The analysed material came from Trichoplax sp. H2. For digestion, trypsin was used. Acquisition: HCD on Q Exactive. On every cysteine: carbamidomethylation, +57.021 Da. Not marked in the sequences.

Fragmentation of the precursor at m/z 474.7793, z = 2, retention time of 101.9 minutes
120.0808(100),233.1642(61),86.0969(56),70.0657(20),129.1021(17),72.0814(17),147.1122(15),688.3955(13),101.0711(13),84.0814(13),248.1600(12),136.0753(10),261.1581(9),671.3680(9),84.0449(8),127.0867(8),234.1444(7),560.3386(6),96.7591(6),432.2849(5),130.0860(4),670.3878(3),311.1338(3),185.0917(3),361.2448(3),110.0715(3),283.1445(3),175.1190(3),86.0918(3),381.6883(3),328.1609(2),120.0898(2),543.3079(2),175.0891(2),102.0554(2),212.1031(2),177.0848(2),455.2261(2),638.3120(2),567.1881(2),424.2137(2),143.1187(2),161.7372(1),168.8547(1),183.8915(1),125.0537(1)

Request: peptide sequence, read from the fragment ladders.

Neutral precursor mass: 947.544 Da, from m/z 474.7793 at charge 2+.

y-ion ladder, read starting at the C-terminus, from H2O plus a proton (19.018):
y1 147.1122: +128.0944 = K
y2 248.1600: +101.0478 = T
y3 361.2448: +113.0848 = L/I
y4 432.2849: +71.0401 = A
y5 560.3386: +128.0537 = Q
y6 688.3955: +128.0569 = Q
Gap between the last y ion and the whole peptide (MH+): 260.16 = maybe F + L/I; order not shown

Sequence with mass gaps: [260.16 Da]QQALTK. L stands for leucine or isoleucine, which have the same mass.

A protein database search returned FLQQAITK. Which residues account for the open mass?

260.16 = FL (calculated 260.152)
Whole peptide: calculated 947.544 Da, measured 947.544.

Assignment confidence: 99%
Identified fragments: imm(Q-NH3) = 84.04, imm(K-NH3) = 84.08, imm(L/I) = 86.10, imm(Q) = 101.07, imm(F) = 120.08, y1-H2O = 129.10, y1-NH3 = 130.09, y1 = 147.11, a2 = 233.16, y2 = 248.16, b2 = 261.16, QQA internal = 328.16, y3 = 361.24, y4 = 432.28, y5-NH3 = 543.31, y5 = 560.34, y6-H2O = 670.39, y6-NH3 = 671.37, y6 = 688.40